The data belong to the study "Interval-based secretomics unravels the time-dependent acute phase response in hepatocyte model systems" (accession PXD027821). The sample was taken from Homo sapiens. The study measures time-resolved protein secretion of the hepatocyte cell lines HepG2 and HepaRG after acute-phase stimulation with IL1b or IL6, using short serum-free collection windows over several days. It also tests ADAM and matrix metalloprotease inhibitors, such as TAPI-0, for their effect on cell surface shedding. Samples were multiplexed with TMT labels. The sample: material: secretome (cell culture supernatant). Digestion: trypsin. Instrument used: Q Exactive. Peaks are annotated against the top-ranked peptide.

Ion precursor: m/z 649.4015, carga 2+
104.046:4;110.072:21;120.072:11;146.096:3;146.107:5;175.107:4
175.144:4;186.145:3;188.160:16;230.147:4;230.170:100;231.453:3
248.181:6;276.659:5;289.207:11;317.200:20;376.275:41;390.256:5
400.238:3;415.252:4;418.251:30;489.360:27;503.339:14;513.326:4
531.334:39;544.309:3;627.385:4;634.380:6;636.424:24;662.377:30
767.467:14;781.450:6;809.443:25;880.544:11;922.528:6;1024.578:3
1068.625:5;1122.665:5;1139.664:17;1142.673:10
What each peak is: 230.170 -> whole tag; 289.207 -> a1; 317.200 -> b1; 376.275 -> y1; 390.256 -> a2; 400.238 -> b2-H2O; 418.251 -> b2; 489.360 -> y2; 503.339 -> a3; 513.326 -> b3-H2O; 531.334 -> b3; 634.380 -> a4; 636.424 -> y3; 662.377 -> b4; 767.467 -> y4; 781.450 -> a5; 809.443 -> b5; 880.544 -> y5; 922.528 -> b6
Best hit: [TMT6plex]-STLMFLK[TMT6plex]
Confidence in the match: confident
Close rivals: -
PTMs: a TMT 6/10/11-plex tag on the N-terminus and a TMT 6/10/11-plex tag on K7; Molecular formula: C55[13C]8H106N10[15N]2O14S; Calculated mass: 1296.7881 Da; Matched intensity: 75%; Species: Homo sapiens; Neutral mass: 1296.788 Da